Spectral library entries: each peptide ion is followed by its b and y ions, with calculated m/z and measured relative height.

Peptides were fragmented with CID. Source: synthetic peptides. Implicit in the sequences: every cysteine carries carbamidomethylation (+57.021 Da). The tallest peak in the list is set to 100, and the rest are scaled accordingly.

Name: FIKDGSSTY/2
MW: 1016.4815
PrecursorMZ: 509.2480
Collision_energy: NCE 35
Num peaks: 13
182.081 10 y1
261.160 19 b2
283.129 5 y2
370.161 2 y3
389.255 3 b3
418.711 3 b8^2
561.303 1 b5
629.241 6 y6
648.335 3 b6
735.367 7 b7
757.336 100 y7
836.415 25 b8
870.420 2 y8

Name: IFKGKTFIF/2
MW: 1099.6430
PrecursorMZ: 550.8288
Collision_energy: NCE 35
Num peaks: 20
166.086 16 y1
261.160 47 b2
279.170 4 y2
338.213 2 b6^2
389.255 3 b3
411.747 12 b7^2
420.753 40 y7^2
426.239 1 y3
446.276 3 b4
468.289 51 b8^2
494.287 31 y8^2
527.286 7 y4
574.371 4 b5
655.381 1 y5
675.419 26 b6
712.403 34 y6
822.487 26 b7
840.498 100 y7
935.571 28 b8
987.566 4 y8

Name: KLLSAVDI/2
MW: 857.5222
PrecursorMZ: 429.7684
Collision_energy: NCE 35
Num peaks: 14
132.102 10 y1
242.186 3 b2
247.129 71 y2
306.708 2 b6^2
346.197 10 y3
355.270 25 b3
364.221 9 b7^2
417.234 6 y4
442.302 7 b4
504.266 21 y5
513.340 16 b5
612.408 100 b6
617.350 5 y6
727.435 81 b7

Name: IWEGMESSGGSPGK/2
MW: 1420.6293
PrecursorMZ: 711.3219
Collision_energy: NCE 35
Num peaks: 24
300.171 32 b2
301.187 31 y3
388.219 6 y4
429.213 13 b3
445.241 3 y5
486.235 5 b4
497.219 1 y11^2
502.262 11 y6
561.740 3 y12^2
589.294 18 y7
654.780 26 y13^2
676.326 29 y8
746.318 9 b6
805.369 36 y9
833.350 5 b7
920.382 3 b8
936.409 11 y10
977.403 2 b9
993.431 63 y11
1034.425 7 b10
1121.457 30 b11
1122.473 100 y12
1275.531 3 b13
1308.552 2 y13

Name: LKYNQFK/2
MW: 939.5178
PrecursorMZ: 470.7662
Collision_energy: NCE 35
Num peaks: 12
147.113 1 y1
242.186 12 b2
294.181 3 y2
405.250 7 b3
414.224 29 y6^2
422.240 2 y3
519.293 1 b4
536.283 9 y4
647.351 1 b5
699.346 100 y5
794.420 5 b6
827.441 3 y6

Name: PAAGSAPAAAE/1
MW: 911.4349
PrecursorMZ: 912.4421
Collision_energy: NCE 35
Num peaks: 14
290.135 2 y3
297.156 1 b4
384.188 5 b5
455.225 28 b6
458.225 100 y5
529.262 22 y6
552.278 6 b7
616.294 2 y7
623.315 27 b8
673.315 10 y8
694.352 65 b9
744.352 13 y9
765.389 91 b10
815.389 1 y10

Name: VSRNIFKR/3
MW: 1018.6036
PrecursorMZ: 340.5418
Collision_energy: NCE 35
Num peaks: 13
175.119 13 y1
187.108 2 b2
225.645 5 y3^2
229.130 3 b4^2
282.187 4 y4^2
285.672 2 b5^2
303.214 27 y2
359.206 2 b6^2
417.259 12 y6^2
450.282 25 y3
457.252 9 b4
460.775 100 y7^2
570.336 6 b5